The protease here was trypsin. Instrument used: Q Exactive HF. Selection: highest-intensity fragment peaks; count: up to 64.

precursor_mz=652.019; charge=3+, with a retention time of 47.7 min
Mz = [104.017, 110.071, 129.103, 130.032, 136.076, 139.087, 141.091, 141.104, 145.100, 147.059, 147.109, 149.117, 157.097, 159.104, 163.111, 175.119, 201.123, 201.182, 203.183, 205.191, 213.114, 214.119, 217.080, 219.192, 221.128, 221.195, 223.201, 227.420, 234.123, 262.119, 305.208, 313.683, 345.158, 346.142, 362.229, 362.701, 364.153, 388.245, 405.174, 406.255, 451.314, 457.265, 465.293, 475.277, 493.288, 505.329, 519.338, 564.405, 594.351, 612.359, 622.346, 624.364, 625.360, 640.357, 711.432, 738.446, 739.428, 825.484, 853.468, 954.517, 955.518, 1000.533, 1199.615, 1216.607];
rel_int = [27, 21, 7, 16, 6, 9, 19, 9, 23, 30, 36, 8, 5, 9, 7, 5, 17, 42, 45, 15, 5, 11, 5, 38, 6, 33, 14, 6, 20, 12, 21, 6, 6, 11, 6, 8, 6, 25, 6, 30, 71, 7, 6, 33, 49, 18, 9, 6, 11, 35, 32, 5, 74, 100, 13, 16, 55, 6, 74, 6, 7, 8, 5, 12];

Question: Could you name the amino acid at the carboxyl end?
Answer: K = lysine.

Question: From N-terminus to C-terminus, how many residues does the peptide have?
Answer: Its length is 11 residues.

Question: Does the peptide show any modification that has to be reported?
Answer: Yes, namely an iTRAQ 8-plex tag on the N-terminus, propionamide on C10 and an iTRAQ 8-plex tag on K11.

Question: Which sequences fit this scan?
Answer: [iTRAQ8plex]-TSFVNFTDIC[Propionamide]K[iTRAQ8plex]
Confidence: strong

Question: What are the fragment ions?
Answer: 214.119 is int. VN, 217.080 is int. TD, 305.208 is cleaved tag, 406.255 is b1, 451.314 is y1, 465.293 is a2, 475.277 is b2-H2O, 493.288 is b2, 612.359 is a3, 622.346 is b3-H2O, 625.360 is y2, 640.357 is b3, 711.432 is a4, 738.446 is y3, 739.428 is b4, 853.468 is b5, 954.517 is y5, 1000.533 is b6, 1216.607 is b8

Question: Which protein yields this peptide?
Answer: Eukaryotic translation initiation factor 2 subunit 2 (EIF2S2, A0A452G734), residues 224 to 234; number of other genes with the same peptide: 2.